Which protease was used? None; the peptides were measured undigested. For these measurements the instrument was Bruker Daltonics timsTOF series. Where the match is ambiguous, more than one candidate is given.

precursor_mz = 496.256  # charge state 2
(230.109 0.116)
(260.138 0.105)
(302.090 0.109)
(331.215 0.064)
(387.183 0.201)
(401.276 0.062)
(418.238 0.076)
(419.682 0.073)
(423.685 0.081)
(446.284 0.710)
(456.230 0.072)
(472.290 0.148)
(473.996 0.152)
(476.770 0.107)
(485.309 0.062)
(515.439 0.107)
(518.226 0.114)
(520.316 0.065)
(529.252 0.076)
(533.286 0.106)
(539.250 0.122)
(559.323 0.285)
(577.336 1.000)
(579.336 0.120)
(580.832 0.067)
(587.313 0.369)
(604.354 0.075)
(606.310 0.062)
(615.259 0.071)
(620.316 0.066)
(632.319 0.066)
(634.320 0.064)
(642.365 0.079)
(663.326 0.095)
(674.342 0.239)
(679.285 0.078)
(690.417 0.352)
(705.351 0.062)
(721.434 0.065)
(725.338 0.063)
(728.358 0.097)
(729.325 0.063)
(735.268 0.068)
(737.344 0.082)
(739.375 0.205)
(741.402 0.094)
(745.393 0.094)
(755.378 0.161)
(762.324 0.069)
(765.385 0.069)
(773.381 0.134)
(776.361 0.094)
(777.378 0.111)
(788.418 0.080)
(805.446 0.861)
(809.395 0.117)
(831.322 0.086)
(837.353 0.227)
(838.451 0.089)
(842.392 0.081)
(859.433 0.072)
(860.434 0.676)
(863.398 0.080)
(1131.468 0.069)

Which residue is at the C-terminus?
That is leucine or isoleucine (L/I).

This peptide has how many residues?
Number of residues: 9.

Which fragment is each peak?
[(446.284, "y4+"), (577.336, "y5+ +M"), (690.417, "y6+ +I"), (805.446, "y7+ +D"), (302.090, "b3+ +GED"), (674.342, "b6+ +IMK"), (773.381, "b7+ +V"), (387.183, "b7++"), (860.434, "b8+ +S"), (559.323, "y5-H2O+"), (788.418, "y7-NH3+"), (755.378, "b7-H2O+"), (842.392, "b8-H2O+"), (745.393, "a7+"), (260.138, "internal MK"), (472.290, "internal IMKV")]

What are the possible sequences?
GEDIMKVSL
ID confidence: 99%

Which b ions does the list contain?
b3, b6, b7 and b8.